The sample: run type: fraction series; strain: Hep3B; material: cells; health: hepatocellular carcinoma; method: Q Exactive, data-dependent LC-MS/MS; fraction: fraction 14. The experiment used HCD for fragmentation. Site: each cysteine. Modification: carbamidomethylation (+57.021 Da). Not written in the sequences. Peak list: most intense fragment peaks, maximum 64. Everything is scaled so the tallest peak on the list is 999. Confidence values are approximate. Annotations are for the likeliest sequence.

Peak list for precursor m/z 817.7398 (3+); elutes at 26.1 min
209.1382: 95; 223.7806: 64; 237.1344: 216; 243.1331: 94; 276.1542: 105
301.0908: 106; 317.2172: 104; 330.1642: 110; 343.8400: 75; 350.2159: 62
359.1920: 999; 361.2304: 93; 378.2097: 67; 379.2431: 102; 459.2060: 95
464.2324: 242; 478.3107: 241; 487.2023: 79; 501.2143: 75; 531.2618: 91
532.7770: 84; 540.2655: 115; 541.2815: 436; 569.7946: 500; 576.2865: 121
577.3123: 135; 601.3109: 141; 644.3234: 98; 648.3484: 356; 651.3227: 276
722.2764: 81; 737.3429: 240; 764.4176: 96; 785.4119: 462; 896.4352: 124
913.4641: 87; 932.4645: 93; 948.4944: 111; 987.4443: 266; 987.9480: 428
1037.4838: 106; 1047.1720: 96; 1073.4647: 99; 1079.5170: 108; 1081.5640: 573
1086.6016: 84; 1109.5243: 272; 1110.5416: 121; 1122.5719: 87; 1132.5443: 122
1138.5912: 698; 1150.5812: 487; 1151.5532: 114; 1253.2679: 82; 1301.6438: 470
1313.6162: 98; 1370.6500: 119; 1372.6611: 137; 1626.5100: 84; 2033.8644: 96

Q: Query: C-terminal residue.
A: Lysine (K).

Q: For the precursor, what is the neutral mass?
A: 2450.198 Da. Working: subtract the proton mass 1.00728 from the m/z, then multiply by 3.

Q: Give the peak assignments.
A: 209.1382 int. HV-CO, 237.1344 int. HV, 276.1542 y(2), 350.2159 int. IHV, 359.1920 y(3)-H2O, 361.2304 b(3)-H2O, 379.2431 b(3), 464.2324 y(4), 478.3107 b(4), 531.2618 b(9)-H2O^2+, 532.7770 y(10)-NH3^2+, 540.2655 b(9)^2+, 541.2815 y(10)^2+, 569.7946 y(11)^2+, 577.3123 y(5), 648.3484 y(6), 651.3227 y(12)^2+, 737.3429 y(20)^3+, 785.4119 y(7), 896.4352 y(8)-NH3, 913.4641 y(8), 948.4944 b(8), 987.4443 y(18)^2+, 987.9480 y(18)^2+ isotope, 1079.5170 b(9), 1081.5640 y(10), 1122.5719 a(10), 1132.5443 b(10)-H2O, 1138.5912 y(11), 1150.5812 b(10), 1301.6438 y(12), 1313.6162 b(11), 1370.6500 b(12), 1372.6611 y(13)

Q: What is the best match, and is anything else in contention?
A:
1. KIHVYGYSMAYGPAQHAISTEK	99%